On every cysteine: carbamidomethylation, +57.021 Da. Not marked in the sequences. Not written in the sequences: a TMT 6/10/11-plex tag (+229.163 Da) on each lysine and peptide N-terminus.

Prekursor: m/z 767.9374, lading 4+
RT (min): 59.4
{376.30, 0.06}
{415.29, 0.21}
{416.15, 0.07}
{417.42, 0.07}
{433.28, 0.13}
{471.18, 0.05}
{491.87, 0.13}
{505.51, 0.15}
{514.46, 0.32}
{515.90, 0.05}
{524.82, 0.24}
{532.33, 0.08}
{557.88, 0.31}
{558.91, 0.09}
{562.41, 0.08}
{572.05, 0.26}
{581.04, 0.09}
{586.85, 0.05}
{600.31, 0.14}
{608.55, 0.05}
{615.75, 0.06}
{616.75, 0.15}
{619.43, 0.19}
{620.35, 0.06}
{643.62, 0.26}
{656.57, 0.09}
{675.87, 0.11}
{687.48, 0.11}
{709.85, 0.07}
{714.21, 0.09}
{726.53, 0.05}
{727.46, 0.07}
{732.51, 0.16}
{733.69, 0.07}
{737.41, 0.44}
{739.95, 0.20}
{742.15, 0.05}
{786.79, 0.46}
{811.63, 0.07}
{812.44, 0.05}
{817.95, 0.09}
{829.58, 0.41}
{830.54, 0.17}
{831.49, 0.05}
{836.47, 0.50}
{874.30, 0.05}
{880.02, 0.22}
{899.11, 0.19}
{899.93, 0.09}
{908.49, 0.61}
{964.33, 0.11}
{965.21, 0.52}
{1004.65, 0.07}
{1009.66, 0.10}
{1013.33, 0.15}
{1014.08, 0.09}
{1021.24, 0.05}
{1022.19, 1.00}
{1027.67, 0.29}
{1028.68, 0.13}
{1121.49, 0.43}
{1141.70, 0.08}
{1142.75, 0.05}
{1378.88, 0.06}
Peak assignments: 908.49 -> b14++, 836.47 -> b12++, 786.79 -> b11++, 737.41 -> b10++, 829.58 -> y6, 514.46 -> y8++, 1027.67 -> y8, 415.29 -> y2-H2O or y6++, 619.43 -> y4, 899.11 -> b14-H2O++, 830.54 -> y6 iso1, 732.51 -> y5, 433.28 -> y2, 1028.68 -> y8 iso1, 687.48 -> b9++, 1009.66 -> y8-H2O, 656.57 -> y11++, 1141.70 -> y9, 562.41 -> y3, 811.63 -> y6-H2O, 733.69 -> y5 iso1, 417.42 -> b3++, 620.35 -> y4 iso1, 376.30 -> y1, 1142.75 -> y9 iso1
Top hit: MKDAPDGSLVVVSGINPTPLGEGK 99%
Modifications: only the fixed ones
Molecular formula: C127[13C]12H233N30[15N]3O41S
Mass error: +0.3 ppm
Explained intensity: 46%
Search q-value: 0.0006
Residues whose order the peaks leave open: M1-D3, A4-L9, P17-T18

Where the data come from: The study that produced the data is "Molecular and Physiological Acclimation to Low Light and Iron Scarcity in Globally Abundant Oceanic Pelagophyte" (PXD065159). Sample origin: Pelagomonas calceolata. Sample conditions: strain: CCMP1756; material: cells; medium: Aquil synthetic seawater; mixed conditions: iron replete, deplete and resupply at high and low light, day and night, plus pooled reference; fraction: 4. Protease used: trypsin. The measurements used LTQ Orbitrap Velos as the mass spectrometer and CID for fragmentation. Fragment m/z values are accurate only to about 0.5.